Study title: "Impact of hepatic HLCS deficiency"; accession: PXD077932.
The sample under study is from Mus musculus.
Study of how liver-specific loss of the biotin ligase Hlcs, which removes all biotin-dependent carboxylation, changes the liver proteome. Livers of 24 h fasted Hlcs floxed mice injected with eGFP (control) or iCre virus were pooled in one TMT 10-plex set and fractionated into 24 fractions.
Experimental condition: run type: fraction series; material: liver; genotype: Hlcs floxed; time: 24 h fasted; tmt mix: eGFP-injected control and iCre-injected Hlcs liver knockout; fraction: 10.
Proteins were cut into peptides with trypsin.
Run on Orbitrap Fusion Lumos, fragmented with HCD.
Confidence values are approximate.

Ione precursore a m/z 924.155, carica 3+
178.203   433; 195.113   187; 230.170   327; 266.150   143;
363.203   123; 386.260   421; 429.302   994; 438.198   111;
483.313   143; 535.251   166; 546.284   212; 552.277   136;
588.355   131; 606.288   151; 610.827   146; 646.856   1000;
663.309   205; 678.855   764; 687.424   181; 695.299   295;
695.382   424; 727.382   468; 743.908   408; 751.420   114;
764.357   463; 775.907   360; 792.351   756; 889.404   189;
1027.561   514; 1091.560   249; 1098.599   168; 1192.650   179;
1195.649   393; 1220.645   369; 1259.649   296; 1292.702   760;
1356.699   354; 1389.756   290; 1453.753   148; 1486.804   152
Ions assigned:
751.420: y4
1091.560: y7 +PQD
546.284: y7^2
1259.649: y9 +PA
1356.699: y10 +P
678.855: y10^2
1453.753: y11 +P
727.382: y11^2
775.907: y12^2 +P
429.302: b2 +AK[TMT6plex]
1220.645: b10
610.827: b10^2
588.355: y3-CH4SO
687.424: y4-CH4SO
1027.561: y7-CH4SO
1098.599: y8-CH4SO
1195.649: y9-CH4SO
1292.702: y10-CH4SO
646.856: y10-CH4SO^2
1389.756: y11-CH4SO
695.382: y11-CH4SO^2
1486.804: y12-CH4SO
743.908: y12-CH4SO^2
1192.650: a10
266.150: internal PPA
363.203: internal PPPA
438.198: internal PPGGE
535.251: internal PPPGGE
606.288: internal PPAPQD
230.170: intact tag
Top candidate: AK[TMT6plex]PPPGGEQEPPPPAPQDVEM[Oxidation]K[TMT6plex]
Probability correct: 0.90
Modifications: a TMT 6/10/11-plex tag on K2, oxidation on M21 and a TMT 6/10/11-plex tag on K22 | Molecular formula: C117[13C]8H198N28[15N]2O38S | Calculated mass: 2769.4413 Da | Share of listed intensity explained: 76% | Cleavages seen: 7 of 21 | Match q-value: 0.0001 | Neutral mass: 2769.443 Da